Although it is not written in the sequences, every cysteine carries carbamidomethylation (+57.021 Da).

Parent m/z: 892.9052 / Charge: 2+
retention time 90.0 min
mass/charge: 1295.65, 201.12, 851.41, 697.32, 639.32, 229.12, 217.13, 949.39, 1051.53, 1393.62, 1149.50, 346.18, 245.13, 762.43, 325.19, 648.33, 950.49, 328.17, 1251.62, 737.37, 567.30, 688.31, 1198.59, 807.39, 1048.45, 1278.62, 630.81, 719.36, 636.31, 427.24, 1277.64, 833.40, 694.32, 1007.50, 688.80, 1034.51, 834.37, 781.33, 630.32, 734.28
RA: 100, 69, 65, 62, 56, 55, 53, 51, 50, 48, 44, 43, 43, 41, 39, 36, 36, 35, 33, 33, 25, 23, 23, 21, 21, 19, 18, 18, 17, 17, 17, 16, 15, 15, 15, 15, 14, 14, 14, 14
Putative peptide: DLYPFTVNT[+79.9663]SNQGSR[+6.0201]
Reliability: 0.75
Lower-ranked matches: DLYPFTVNTS[+79.9663]NQGSR[+6.0201] (confidence 0.25)
The site of the modification is ambiguous.
Observed mass: 1783.796 Da
Fragment ions, assuming the first: a2 = 201.12; int(PF-CO) = 217.13; b2 = 229.12; int(PF) = 245.13; y3 = 325.19; int(PFT-H2O) = 328.17; int(PFT) = 346.18; y5 = 567.30; b5 = 636.31; y12-H3PO4++ = 648.33; y12-H2O++ = 688.31; y12-NH3++ = 688.80; y12++ = 697.32; y7-H3PO4 = 737.37; y8-H3PO4 = 851.41; y8 = 949.39; y9-H3PO4 = 950.49; y9 = 1048.45; y10-H3PO4 = 1051.53; y10 = 1149.50; y11-H3PO4 = 1198.59; y12-H3PO4 = 1295.65; y12 = 1393.62

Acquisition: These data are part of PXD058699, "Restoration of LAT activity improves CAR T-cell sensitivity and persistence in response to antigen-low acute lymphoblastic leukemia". The sample was obtained from Homo sapiens. The sample: strain: Jurkat (CD22BBz CAR clone) co-incubated with NALM6; material: cells; time: 15 min co-incubation; extract: phosphopeptides (TiO2 and Fe-NTA enrichment); fraction: high pH fraction 11. Proteins were proteolysed with trypsin. Data were collected with HCD fragmentation on Q Exactive HF-X.